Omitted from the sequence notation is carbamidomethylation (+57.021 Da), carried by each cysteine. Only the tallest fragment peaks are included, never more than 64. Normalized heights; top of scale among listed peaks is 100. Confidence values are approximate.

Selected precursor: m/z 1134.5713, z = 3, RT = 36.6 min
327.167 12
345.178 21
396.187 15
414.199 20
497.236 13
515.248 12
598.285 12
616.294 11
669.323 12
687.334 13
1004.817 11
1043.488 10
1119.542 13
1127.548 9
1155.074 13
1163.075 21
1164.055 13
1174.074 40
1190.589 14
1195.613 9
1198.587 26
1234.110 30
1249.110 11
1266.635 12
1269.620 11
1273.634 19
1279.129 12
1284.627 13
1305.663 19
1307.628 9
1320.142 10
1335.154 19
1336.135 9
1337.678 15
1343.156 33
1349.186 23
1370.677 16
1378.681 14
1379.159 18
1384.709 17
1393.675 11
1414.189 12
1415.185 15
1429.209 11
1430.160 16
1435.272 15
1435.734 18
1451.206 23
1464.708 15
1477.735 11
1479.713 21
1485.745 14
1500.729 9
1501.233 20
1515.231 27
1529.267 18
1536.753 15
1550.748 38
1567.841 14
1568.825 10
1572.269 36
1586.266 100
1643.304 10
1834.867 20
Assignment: ATATSTTASPLRDGFGGQDGGELRPLQSEGAAALV
Confidence: highly likely, 90%
Modified residues: none
Chemical formula: C143H233N43O53
Monoisotopic mass: 3400.6859 Da
Precursor mass error: +1.8 ppm
Intensity explained: 48%
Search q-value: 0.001
Protein's organism: Homo sapiens
Precursor neutral mass: 3400.692 Da
Residues the ladder does not order: A1-T4, P10-D13, G14-F15, G16-D19, G20-R24, P25-L26, S28-E29, L34-V35
Fragment assignments:
* 1567.841 = y16
* 1305.663 = y26^2
* 1349.186 = y27^2
* 1384.709 = y28^2
* 1485.745 = y30^2
* 1529.267 = y31^2
* 345.178 = b4
* 1273.634 = b13
* 1477.735 = b15
* 1834.867 = b19
* 1174.074 = b24^2
* 1279.129 = b26^2
* 1343.156 = b27^2
* 1451.206 = b29^2
* 1479.713 = b30^2
* 1515.231 = b31^2
* 1550.748 = b32^2
* 1586.266 = b33^2
* 327.167 = b4-H2O
* 414.199 = b5-H2O
* 515.248 = b6-H2O
* 616.294 = b7-H2O
* 687.334 = b8-H2O

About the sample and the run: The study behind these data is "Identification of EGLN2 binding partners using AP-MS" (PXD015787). Species: Homo sapiens. GST pull-down from cell lysates; proteins reduced, alkylated and trypsin-digested overnight; peptides desalted and analysed by nanoLC-MS/MS on Easy nLC 1000 coupled to Q Exactive HF. Sample details: material: cell lysate GST pull-down; extract: GST affinity purification, tryptic peptides. Protein cleavage by trypsin. These are HCD spectra.